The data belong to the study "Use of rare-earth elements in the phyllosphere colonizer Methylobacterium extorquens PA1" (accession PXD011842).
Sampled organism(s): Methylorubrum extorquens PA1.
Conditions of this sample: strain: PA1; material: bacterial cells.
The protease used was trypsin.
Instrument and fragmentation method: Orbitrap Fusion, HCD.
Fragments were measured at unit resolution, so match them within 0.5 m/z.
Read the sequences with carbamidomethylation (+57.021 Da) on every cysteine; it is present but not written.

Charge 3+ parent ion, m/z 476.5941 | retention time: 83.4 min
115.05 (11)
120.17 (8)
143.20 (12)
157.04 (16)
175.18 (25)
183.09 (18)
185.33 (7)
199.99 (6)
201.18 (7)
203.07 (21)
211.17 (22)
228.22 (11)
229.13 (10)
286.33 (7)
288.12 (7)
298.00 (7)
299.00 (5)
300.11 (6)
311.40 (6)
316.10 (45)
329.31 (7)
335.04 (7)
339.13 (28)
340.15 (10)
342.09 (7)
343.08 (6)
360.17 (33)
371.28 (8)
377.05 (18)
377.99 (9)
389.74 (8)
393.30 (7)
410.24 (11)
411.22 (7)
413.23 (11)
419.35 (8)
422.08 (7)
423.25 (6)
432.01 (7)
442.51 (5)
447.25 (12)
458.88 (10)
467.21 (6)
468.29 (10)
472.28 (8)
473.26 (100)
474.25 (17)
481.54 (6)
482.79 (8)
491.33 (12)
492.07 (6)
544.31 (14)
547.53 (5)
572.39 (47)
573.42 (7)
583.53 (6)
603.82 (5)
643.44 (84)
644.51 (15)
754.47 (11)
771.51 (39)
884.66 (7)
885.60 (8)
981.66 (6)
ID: SDLMPLQAVLNAR
How sure: very strong
Mass error: +0.2 ppm | Explained intensity: 57% | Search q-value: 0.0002 | Source protein: Ferric uptake regulation protein (BK022_06500, A0A1S1P7Y8) | Position in protein: 2-14 | Organism: Methylorubrum extorquens | Order taken from the database: S1-D2, N11-A12
Annotation: {"y1": 175.18, "y3": 360.17, "y4": 473.26, "y5": 572.39, "y6": 643.44, "y7": 771.51, "y8": 884.66, "y9": 981.66, "y9²⁺": 491.33, "b2": 203.07, "b3": 316.10, "b4": 447.25, "b5": 544.31, "b6²⁺": 329.31, "b7²⁺": 393.30, "y2-H2O": 228.22, "y7-NH3": 754.47, "a3": 288.12, "y4 M+1": 474.25, "y5 M+1": 573.42, "y6 M+1": 644.51}